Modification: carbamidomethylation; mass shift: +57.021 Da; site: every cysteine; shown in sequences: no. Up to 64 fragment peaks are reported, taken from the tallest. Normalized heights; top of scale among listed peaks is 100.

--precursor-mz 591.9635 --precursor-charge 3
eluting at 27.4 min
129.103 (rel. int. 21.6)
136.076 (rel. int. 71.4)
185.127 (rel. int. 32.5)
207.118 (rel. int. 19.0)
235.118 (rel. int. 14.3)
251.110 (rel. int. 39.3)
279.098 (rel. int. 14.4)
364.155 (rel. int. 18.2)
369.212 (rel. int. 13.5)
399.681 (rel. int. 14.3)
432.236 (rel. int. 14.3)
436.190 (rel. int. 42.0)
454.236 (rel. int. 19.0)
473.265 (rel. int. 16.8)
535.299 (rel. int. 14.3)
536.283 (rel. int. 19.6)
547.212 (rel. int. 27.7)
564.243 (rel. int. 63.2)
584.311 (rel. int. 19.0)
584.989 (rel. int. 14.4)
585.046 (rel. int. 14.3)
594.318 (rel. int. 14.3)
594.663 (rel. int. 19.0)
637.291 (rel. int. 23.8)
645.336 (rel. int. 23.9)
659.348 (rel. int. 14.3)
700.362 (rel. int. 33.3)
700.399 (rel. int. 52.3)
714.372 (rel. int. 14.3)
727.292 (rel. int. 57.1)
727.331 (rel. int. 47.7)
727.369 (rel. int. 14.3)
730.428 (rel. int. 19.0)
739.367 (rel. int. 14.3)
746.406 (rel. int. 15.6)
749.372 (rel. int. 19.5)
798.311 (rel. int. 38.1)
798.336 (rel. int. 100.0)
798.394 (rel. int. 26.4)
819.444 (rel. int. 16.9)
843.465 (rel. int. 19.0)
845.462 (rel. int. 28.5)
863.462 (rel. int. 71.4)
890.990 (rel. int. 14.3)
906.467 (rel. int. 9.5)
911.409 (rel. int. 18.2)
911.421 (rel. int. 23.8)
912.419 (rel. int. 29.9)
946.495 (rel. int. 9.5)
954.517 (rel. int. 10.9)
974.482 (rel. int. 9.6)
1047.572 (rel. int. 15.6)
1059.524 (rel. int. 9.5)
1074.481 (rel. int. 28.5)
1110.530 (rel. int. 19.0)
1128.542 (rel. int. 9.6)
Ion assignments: y3 = 436.19; y4 = 564.24; y5 2+ = 364.16; y6 = 798.34; y6 2+ = 399.68; y7 = 911.42; y8 = 1074.48; b2 = 185.13; b7 = 700.40; b8 = 863.46; b10 = 1047.57; y1-H2O = 129.10; y4-NH3 = 547.21; immonium Y = 136.08
Candidates, best first: {"IALTTAEYLAYQCEK": "near certain"}
Modifications: only the fixed ones
Calculated monoisotopic mass: 1772.8655 Da
Precursor error: +1.8 ppm
Bonds covered: 7 of 14
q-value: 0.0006
Order taken from the database: I1-A2, L3-E7, C13-K15

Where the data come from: Organism: Opisthorchis viverrini. Enzyme: trypsin. Recorded on TripleTOF 6600.